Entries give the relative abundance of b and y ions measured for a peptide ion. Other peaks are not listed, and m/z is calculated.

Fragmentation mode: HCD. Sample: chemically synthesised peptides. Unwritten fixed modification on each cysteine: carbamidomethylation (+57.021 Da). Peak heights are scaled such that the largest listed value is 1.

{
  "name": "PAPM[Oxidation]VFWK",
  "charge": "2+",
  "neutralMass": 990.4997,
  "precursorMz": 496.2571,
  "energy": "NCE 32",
  "masses": [147.1128,169.0972,266.1499,333.1921,363.6858,412.2122,413.1853,447.7307,480.2605,512.2537,579.3289,659.3221,726.3643,823.4171,845.4014,894.4542],
  "heights": [0.09,0.45,0.01,0.07,0.01,1.00,0.02,0.08,0.06,0.03,0.06,0.05,0.06,0.85,0.01,0.14],
  "ann": ["y1","b2","b3","y2","y5 2+","y6 2+","b4","y7 2+","y3","b5","y4","b6","y5","y6","b7","y7"]
}

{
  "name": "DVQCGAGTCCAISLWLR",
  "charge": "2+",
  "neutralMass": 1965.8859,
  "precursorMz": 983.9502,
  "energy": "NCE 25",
  "masses": [175.1190,215.1026,288.2030,343.1612,474.2823,503.1919,560.2133,587.3664,631.2504,674.3984,688.2719,787.4825,789.3196,812.8733,858.5196,876.9026,949.3502,1018.5502,1178.5809,1180.4180,1279.6285,1293.5021,1336.6500,1407.6871,1464.7086,1493.6182,1624.7393],
  "heights": [0.21,0.15,0.31,0.30,0.60,0.16,0.11,0.17,0.28,0.93,0.05,0.15,0.10,0.55,0.11,0.42,0.04,0.20,0.42,0.09,0.21,0.12,1.00,0.27,0.58,0.05,0.39],
  "ann": ["y1","b2","y2","b3","y3","b4","b5","y4","b6","y5","b7","y6","b8","y14 2+","y7","y15 2+","b9","y8","y9","b11","y10","b12","y11","y12","y13","b14","y14"]
}

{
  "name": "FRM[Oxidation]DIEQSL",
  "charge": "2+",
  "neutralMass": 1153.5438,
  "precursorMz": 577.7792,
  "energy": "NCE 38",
  "masses": [132.1019,219.1339,283.6232,304.1768,340.1653,347.1925,404.6866,451.2122,566.2391,679.3232,808.3658,936.4244,1023.4564],
  "heights": [0.49,0.53,0.21,0.08,0.02,0.02,0.04,0.05,1.00,0.46,0.57,0.13,0.02],
  "ann": ["y1","y2","b4 2+","b2","b5 2+","y3","b6 2+","b3","b4","b5","b6","b7","b8"]
}

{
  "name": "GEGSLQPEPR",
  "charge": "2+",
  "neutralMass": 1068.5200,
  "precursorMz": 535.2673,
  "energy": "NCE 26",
  "masses": [175.1190,187.0713,244.0928,272.1717,313.6665,331.1248,370.2085,401.2143,413.7245,442.2352,444.2089,498.2671,506.7565,572.2675,626.3256,739.4097,798.3629,826.4418,883.4632],
  "heights": [0.02,0.15,0.05,0.17,0.01,0.07,0.02,0.02,0.01,0.07,0.09,1.00,0.01,0.15,0.31,0.13,0.03,0.04,0.19],
  "ann": ["y1","b2","b3","y2","y5 2+","b4","y6 2+","y3","y7 2+","y8 2+","b5","y4","y9 2+","b6","y5","y6","b8","y7","y8"]
}

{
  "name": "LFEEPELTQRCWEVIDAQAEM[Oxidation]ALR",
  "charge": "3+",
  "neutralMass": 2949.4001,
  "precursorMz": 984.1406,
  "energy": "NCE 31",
  "masses": [175.1190,261.1598,359.2401,390.2024,506.2755,519.2449,635.3181,706.3552,745.3403,834.4138,859.8958,905.4509,932.4456,996.4749,1020.4778,1046.9988,1103.5408,1133.5619,1168.0621,1216.5885,1232.6304,1281.1097,1345.6311,1361.6730],
  "heights": [0.10,0.66,0.04,0.32,0.05,0.22,0.11,0.21,0.04,0.14,0.12,0.23,0.06,0.05,0.44,0.15,0.12,0.25,0.06,1.00,0.10,0.15,0.19,0.06],
  "ann": ["y1","b2","y3","b3","y4","b4","y5","y6","b6","y7","b13 2+","y8","y15 2+","y16 2+","y9","y17 2+","y18 2+","y10","y19 2+","y20 2+","y11","y21 2+","y22 2+","y12"]
}

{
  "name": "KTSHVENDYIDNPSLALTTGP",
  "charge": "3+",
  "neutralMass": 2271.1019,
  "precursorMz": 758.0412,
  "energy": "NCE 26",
  "masses": [116.0706,173.0921,274.1397,375.1874,456.2145,537.7462,594.2882,651.8017,708.8231,800.8655,857.4076,892.9261,949.4681,970.5204,999.9920,1074.4851],
  "heights": [0.76,1.00,0.24,0.07,0.07,0.19,0.16,0.18,0.22,0.20,0.28,0.67,0.24,0.08,0.15,0.10],
  "ann": ["y1","y2","y3","y4","b8 2+","b9 2+","b10 2+","b11 2+","b12 2+","b14 2+","b15 2+","b16 2+","b17 2+","y10","b18 2+","b9"]
}

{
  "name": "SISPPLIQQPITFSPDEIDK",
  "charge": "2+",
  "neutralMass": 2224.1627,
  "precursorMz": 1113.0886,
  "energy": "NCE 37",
  "masses": [147.1128,201.1234,262.1397,288.1554,375.2238,385.2082,482.2609,504.2664,595.3450,619.2933,708.4291,716.3461,803.3781,950.4465,964.5462,969.5146,1051.4943,1069.5726,1164.5782,1261.6311,1517.7482,1630.8323],
  "heights": [0.21,0.19,0.50,0.08,0.22,0.05,0.05,0.25,0.10,0.08,0.08,1.00,0.52,0.19,0.02,0.14,0.27,0.02,0.05,0.59,0.03,0.04],
  "ann": ["y1","b2","y2","b3","y3","b4","b5","y4","b6","y5","b7","y6","y7","y8","b9","y17 2+","y9","y19 2+","y10","y11","y13","y14"]
}

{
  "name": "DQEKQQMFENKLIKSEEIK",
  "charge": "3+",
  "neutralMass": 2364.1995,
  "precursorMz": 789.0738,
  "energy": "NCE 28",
  "masses": [147.1128,244.0928,260.1969,373.1354,601.3611,605.3141,629.2889,733.4091,760.3641,804.9369,816.9061,846.4931,868.9662,888.3880,932.9955,959.5771,988.9910,997.0430,1061.5643,1164.4990],
  "heights": [0.92,0.96,1.00,0.48,0.29,0.43,0.33,0.56,0.26,0.16,0.19,0.68,0.29,0.24,0.31,0.47,0.17,0.16,0.21,0.17],
  "ann": ["y1","b2","y2","b3","y10 2+","y5","b5","y6","b12 2+","y13 2+","b13 2+","y7","y14 2+","b7","y15 2+","y8","b16 2+","y16 2+","y17 2+","b9"]
}

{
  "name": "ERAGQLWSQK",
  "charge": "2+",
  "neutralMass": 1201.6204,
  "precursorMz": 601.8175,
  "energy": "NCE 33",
  "masses": [147.1128,275.1714,362.2034,421.2194,459.2456,537.2961,542.2681,548.2827,655.3522,789.4254,841.4315,928.4636,1056.5221],
  "heights": [1.00,0.24,0.78,0.16,0.17,0.44,0.32,0.27,0.90,0.21,0.83,0.41,0.42],
  "ann": ["y1","y2","y3","b7 2+","y8 2+","y9 2+","b5","y4","b6","y6","b7","b8","b9"]
}

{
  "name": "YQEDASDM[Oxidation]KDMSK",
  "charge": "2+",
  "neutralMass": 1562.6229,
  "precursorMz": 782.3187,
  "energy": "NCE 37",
  "masses": [147.1128,234.1448,292.1292,365.1853,421.1718,480.2122,536.1987,608.3073,755.3427,870.3696,957.4016,1028.4387,1143.4657,1272.5083],
  "heights": [0.19,0.32,1.00,0.22,0.07,0.21,0.05,0.20,0.19,0.11,0.25,0.18,0.18,0.24],
  "ann": ["y1","y2","b2","y3","b3","y4","b4","y5","y6","y7","y8","y9","y10","y11"]
}

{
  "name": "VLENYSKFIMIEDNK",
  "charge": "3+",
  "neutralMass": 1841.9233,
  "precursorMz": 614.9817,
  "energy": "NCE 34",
  "masses": [147.1128,213.1598,261.1557,376.1827,491.2556,505.2253,569.3022,612.8183,613.3179,618.3093,619.3086,694.3500,706.3406,749.3498,751.3714,815.8927,834.4356,862.4339,872.4348,981.5040,1009.5023,1094.5880,1137.5973,1224.6293,1225.6285],
  "heights": [0.50,0.87,1.00,0.50,0.05,0.67,0.10,0.07,0.05,0.59,0.20,0.05,0.06,0.78,0.31,0.31,0.07,0.37,0.23,0.23,0.49,0.06,0.13,0.22,0.09],
  "ann": ["y1","b2","y2","y3","b8 2+","y4","y9 2+","y10 2+","b10 2+","y5","b5","y11 2+","b6","y6","y12 2+","y13 2+","b7","y7","y14 2+","b8","y8","b9","y9","y10","b10"]
}

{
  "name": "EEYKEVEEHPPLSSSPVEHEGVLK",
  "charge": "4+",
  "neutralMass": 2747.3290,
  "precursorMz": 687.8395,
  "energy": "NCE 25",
  "masses": [147.1128,228.1343,259.0925,260.1969,341.6978,406.2191,416.2867,422.1558,504.2797,525.9507,545.3293,571.6370,587.2566,614.6512,634.8277,635.7830,682.3882,690.6882,691.3698,733.7025,735.3429,739.8961,776.4008,778.3571,778.3618,788.4225,797.3643,811.4308,827.8834,830.3871,868.0818,871.3994,907.4044,910.4993,969.4600,1007.5520,1036.4469,1173.5059],
  "heights": [0.15,0.04,0.11,0.06,0.11,0.06,0.06,0.03,0.25,1.00,0.06,0.03,0.23,0.14,0.03,0.03,0.32,0.08,0.06,0.10,0.03,0.18,0.09,0.08,0.08,0.45,0.07,0.28,0.03,0.13,0.10,0.15,0.06,0.05,0.04,0.06,0.04,0.17],
  "ann": ["y1","y6 3+","b2","y2","y6 2+","y7 2+","y4","b3","y9 2+","y15 3+","y5","y16 3+","b9 2+","y17 3+","y12 2+","b10 2+","y6","y19 3+","y13 2+","y20 3+","b19 3+","y14 2+","y21 3+","b20 3+","b6","y15 2+","b21 3+","y7","b14 2+","b22 3+","b23 3+","b15 2+","b7","y8","b17 2+","y9","b8","b9"]
}

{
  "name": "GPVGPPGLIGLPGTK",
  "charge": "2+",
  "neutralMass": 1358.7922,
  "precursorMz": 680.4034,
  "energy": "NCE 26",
  "masses": [147.1128,155.0815,254.1499,311.1714,402.2347,408.2242,476.7949,505.2769,525.3213,553.8320,562.2984,572.3402,603.3663,651.8926,675.3824,685.4243,788.4665,855.5298,952.5826,958.5720,1049.6354,1106.6569,1205.7252,1213.6940],
  "heights": [0.24,0.45,0.27,0.26,0.82,0.26,0.05,0.04,1.00,0.35,0.05,0.23,0.26,0.08,0.12,0.11,0.14,0.07,0.38,0.25,0.31,0.40,0.09,0.08],
  "ann": ["y1","b2","b3","b4","y4","b5","y10 2+","b6","y11 2+","y12 2+","b7","y6","y13 2+","y14 2+","b8","y7","b9","y9","y10","b11","y11","y12","y13","b14"]
}